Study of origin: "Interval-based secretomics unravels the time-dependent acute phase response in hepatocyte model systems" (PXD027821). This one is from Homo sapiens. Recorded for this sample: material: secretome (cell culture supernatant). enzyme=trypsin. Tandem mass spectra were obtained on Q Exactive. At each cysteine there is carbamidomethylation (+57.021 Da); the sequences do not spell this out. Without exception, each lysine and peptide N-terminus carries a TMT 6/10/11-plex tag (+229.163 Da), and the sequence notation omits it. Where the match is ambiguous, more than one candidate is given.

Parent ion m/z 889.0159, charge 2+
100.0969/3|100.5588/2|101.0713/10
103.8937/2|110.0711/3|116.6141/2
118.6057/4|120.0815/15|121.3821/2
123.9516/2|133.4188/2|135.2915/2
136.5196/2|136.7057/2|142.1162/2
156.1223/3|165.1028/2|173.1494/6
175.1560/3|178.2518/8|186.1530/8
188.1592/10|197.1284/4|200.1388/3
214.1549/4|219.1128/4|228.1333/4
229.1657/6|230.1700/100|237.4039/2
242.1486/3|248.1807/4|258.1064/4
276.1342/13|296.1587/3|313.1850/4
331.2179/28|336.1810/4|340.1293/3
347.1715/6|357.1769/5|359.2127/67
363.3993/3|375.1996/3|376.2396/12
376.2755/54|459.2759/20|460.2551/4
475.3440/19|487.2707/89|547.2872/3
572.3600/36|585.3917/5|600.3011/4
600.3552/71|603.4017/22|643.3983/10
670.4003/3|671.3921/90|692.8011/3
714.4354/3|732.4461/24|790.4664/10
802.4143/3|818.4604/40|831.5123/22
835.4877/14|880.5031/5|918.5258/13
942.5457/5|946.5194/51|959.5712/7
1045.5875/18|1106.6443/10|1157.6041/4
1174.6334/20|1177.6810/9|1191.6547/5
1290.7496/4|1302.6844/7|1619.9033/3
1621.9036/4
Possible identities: {"EQLAFQVEQVK": 0.99}
Modifications: only the fixed ones
Calculated mass: 1776.0187 Da
Precursor mass error: -0.8 ppm
Backbone bonds with an ion: 10 of 10
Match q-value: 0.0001
Protein: Huntingtin-interacting protein 1-related protein (HIP1R, O75146)
Species: Homo sapiens
Residues whose order the peaks leave open: none
Interpreted peaks: y1 = 376.2755; y2 = 475.3440; y3 = 603.4017; y4 = 732.4461; y5 = 831.5123; y6 = 959.5712; y7 = 1106.6443; y8 = 1177.6810; y9 = 1290.7496; b1 = 359.2127; b2 = 487.2707; b3 = 600.3552; b4 = 671.3921; b5 = 818.4604; b6 = 946.5194; b7 = 1045.5875; b8 = 1174.6334; b9 = 1302.6844; y3-H2O = 585.3917; y4-H2O = 714.4354; y6-NH3 = 942.5457; b8-NH3 = 1157.6041; a1 = 331.2179; a2 = 459.2759; a3 = 572.3600; a4 = 643.3983; a5 = 790.4664; a6 = 918.5258; precursor-NH3^2 = 880.5031; int QV-CO = 200.1388; int QL-CO = 214.1549; int AF = 219.1128; int QV = 228.1333; int QL = 242.1486; int EQ = 258.1064; int FQ = 276.1342; int QLA = 313.1850; int AFQ = 347.1715; int QVE = 357.1769; int FQV = 375.1996; int QLAF = 460.2551; immonium Q = 101.0713; immonium F = 120.0815; cleaved tag = 230.1700